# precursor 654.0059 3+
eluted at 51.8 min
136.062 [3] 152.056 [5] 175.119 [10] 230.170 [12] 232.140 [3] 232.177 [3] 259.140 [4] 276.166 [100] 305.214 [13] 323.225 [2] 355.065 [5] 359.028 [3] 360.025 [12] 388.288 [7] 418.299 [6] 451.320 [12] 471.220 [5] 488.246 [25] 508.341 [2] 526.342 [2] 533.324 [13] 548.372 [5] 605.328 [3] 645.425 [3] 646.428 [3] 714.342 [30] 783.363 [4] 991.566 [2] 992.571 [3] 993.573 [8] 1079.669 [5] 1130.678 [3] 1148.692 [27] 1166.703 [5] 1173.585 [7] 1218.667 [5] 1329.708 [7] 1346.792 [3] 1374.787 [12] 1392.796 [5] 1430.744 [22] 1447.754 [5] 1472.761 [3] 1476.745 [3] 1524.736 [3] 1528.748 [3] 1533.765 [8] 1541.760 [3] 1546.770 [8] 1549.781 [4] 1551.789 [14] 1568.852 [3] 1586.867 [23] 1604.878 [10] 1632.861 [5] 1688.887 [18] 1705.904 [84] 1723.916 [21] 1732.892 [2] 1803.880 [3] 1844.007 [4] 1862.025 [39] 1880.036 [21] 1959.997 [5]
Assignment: [TMTpro]-LDNK[TMTpro]S[Phospho]PEPDTR
Probability: 99%
PTMs: a TMTpro tag on the N-terminus, a TMTpro tag on K4 and phosphorylation on S5; Formula: C68[13C]14H137N18[15N]4O30P; Precursor error: -0.0 ppm; Matched intensity: 42%; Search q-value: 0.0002; Taxon: Mus musculus; Measured neutral mass: 1958.996 Da; Residues the ladder does not order: N3-K4, P6-E7, P8-D9
Fragment ions:
- 175.119: y1+
- 276.166: y2+
- 488.246: y4+
- 714.342: y6+
- 418.299: b1+
- 533.324: b2+
- 1079.669: b4+
- 1472.761: b7+
- 259.140: y2-NH3+
- 471.220: y4-NH3+
- 783.363: y7-H3PO4+
- 1329.708: y9-H3PO4+
- 1148.692: b5-H3PO4+
- 1374.787: b7-H3PO4+
- 1586.867: b9-H3PO4+
- 1959.997: prec+
- 305.214: cleaved tag

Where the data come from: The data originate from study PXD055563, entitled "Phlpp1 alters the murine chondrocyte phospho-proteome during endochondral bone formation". The sample comes from Mus musculus. Experimental condition: material: chondrocytes; extract: phosphopeptide enriched (Fe-NTA); fraction: 08. Digestion of the proteins employed trypsin. MS/MS acquired on Orbitrap Fusion Lumos.